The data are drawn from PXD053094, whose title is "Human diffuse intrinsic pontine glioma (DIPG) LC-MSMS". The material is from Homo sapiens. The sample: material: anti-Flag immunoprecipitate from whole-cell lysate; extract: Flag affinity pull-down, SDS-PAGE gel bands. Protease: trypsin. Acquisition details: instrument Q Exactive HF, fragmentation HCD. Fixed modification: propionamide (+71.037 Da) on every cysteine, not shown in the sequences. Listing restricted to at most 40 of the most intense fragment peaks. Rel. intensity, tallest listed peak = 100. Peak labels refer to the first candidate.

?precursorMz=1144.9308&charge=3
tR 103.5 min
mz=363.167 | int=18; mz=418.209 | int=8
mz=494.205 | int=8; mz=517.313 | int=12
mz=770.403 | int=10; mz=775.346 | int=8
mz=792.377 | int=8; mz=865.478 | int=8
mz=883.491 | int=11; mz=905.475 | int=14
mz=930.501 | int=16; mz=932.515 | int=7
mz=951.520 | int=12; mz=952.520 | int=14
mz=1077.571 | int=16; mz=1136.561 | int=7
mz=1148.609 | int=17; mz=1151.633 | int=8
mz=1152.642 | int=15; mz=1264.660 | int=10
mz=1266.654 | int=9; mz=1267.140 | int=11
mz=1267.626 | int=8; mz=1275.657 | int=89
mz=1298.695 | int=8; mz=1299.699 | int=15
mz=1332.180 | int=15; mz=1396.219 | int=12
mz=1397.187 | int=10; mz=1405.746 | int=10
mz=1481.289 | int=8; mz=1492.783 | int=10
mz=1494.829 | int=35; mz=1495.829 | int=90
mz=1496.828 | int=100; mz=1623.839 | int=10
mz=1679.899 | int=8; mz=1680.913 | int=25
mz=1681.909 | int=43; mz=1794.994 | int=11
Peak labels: no ion series assigned
Putative peptide: no peptide assigned